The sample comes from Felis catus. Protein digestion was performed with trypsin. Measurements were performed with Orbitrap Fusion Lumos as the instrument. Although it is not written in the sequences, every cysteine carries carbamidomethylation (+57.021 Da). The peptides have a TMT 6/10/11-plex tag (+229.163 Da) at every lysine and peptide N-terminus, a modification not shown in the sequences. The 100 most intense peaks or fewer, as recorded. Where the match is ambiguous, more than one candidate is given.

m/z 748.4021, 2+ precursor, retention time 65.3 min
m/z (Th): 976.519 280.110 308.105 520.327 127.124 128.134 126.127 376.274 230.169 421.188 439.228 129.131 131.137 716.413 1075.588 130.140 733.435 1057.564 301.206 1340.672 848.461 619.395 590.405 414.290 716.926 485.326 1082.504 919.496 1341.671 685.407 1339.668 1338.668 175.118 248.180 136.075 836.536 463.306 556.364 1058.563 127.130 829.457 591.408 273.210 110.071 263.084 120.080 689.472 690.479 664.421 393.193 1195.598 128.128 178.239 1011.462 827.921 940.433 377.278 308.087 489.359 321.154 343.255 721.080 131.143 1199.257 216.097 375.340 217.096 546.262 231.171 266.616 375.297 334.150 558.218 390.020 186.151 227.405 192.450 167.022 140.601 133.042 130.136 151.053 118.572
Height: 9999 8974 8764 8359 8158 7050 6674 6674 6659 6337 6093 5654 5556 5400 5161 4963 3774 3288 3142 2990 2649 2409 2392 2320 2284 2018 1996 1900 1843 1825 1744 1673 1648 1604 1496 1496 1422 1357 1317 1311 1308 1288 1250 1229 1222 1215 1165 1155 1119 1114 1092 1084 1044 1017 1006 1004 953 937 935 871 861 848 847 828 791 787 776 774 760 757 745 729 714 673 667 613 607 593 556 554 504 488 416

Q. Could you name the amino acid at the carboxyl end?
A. Arginine, i.e. R.

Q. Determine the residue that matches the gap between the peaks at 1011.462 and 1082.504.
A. A difference of 71.042 is observed; it matches alanine (A), residue mass 71.037.

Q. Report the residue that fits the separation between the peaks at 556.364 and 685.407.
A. The separation is 129.043, consistent with glutamate (E) at residue mass 129.043.

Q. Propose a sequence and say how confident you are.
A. ALAAESGLDTYR
Posterior probability: 99%

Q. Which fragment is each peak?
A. {"127.12": "reporter", "128.13": "reporter", "126.13": "reporter", "230.17": "tag ion", "439.23": "y3", "129.13": "reporter", "131.14": "reporter", "130.14": "reporter", "1057.56": "b9", "301.21": "b1", "414.29": "b2", "485.33": "b3", "1082.50": "y10", "685.41": "b5", "175.12": "y1", "136.08": "Y immonium", "556.36": "b4", "1058.56": "b9 isotope", "127.13": "reporter", "829.46": "b7", "273.21": "a1", "1195.60": "y11", "128.13": "reporter", "1011.46": "y9", "940.43": "y8", "321.15": "y2-NH3", "131.14": "reporter", "231.17": "tag ion isotope", "130.14": "reporter"}

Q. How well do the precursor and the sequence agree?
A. The calculated value is m/z 748.4013, and the resulting error is +1.0 ppm.

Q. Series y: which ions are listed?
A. y1, y3, y8, y9, y10 and y11.